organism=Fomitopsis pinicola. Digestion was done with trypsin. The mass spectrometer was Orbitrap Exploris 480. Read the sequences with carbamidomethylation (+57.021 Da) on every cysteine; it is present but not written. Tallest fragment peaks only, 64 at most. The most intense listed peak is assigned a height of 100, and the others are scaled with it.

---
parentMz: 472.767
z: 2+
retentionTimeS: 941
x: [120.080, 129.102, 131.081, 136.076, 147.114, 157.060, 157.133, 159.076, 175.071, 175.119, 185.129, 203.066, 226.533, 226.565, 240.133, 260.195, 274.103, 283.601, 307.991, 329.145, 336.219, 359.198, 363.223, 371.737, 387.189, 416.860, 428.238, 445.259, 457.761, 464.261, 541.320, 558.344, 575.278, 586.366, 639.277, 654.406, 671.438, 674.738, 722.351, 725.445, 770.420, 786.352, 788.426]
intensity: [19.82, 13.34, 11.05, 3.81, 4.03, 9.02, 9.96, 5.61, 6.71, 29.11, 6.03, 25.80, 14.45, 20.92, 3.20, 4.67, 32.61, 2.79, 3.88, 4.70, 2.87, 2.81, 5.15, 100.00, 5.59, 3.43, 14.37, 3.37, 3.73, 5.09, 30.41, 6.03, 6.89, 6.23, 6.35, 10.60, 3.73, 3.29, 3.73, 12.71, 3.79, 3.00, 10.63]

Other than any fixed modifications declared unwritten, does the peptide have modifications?
No, none.

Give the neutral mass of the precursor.
943.519 Da, which is the difference m/z − 1.00728 multiplied by 2.

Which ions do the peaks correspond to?
  175.12 y1 +R
  445.26 y3 +NR
  558.34 y4 +L
  671.44 y5 +L
  336.22 y5++
  371.74 y6++ +A
  203.07 b2 +SD
  274.10 b3 +A
  387.19 b4 +L
  770.42 b7 +LNR
  428.24 y3-NH3
  541.32 y4-NH3
  654.41 y5-NH3
  725.45 y6-NH3
  363.22 y6-NH3++
  175.07 a2
  464.26 p-NH3++
  157.13 internal-AL-CO
  185.13 internal-AL

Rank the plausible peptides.
SDALLNRR, 0.99

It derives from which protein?
SMP-30/Gluconolactonase/LRE-like region domain-containing protein (FOMPIDRAFT_1133117, S8DNY4, Fomitopsis schrenkii), residues 323 to 330.